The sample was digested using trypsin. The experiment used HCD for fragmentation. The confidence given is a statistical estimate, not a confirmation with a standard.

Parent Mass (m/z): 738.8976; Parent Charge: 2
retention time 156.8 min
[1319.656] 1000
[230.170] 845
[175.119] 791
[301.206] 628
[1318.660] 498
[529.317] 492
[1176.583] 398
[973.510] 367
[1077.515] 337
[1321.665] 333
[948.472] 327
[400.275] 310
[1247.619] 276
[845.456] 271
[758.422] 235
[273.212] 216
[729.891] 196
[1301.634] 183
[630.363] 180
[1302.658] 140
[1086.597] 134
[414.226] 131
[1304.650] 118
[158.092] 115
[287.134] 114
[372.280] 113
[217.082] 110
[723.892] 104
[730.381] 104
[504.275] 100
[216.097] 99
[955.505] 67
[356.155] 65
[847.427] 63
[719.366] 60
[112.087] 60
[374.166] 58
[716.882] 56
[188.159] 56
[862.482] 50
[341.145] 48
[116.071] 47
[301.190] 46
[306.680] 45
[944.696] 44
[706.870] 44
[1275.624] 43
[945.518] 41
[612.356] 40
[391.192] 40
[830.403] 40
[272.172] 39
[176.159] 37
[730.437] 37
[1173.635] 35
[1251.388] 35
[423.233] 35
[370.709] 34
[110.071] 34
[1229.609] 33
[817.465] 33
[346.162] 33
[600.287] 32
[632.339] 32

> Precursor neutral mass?
By the relation M = (m/z − 1.00728) × 2, M is 1475.781 Da.

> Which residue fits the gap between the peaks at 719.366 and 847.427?
The distance between the peaks is 128.061, which fits the residue mass of glutamine (Q), 128.059.

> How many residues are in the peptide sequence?
It has 11 residues.

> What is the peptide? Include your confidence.
#1 [TMT6plex]-AVETQSQLSER: secure, 99%

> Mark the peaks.
230.170 whole tag, 175.119 y1, 301.206 b1, 529.317 b3, 1176.583 y10, 973.510 b7, 1077.515 y9, 948.472 y8, 400.275 b2, 845.456 b6, 758.422 b5, 273.212 a1, 729.891 prec-H2O^2+, 630.363 b4, 1086.597 b8, 158.092 y1-NH3, 287.134 y2-NH3, 372.280 a2, 217.082 int(SE), 730.381 prec-NH3^2+, 504.275 y4, 216.097 int(QS), 955.505 b7-H2O, 847.427 y7, 719.366 y6, 112.087 imm R-NH3, 374.166 y3-NH3, 945.518 a7, 612.356 b4-H2O, 391.192 y3, 830.403 y7-NH3, 1173.635 b9, 817.465 a6, 632.339 y5

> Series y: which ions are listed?
y1, y3, y4, y5, y6, y7, y8, y9 and y10.

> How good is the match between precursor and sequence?
Taking 738.8964 as the calculated m/z, the error equals +1.6 ppm.

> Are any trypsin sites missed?
The peptide contains none.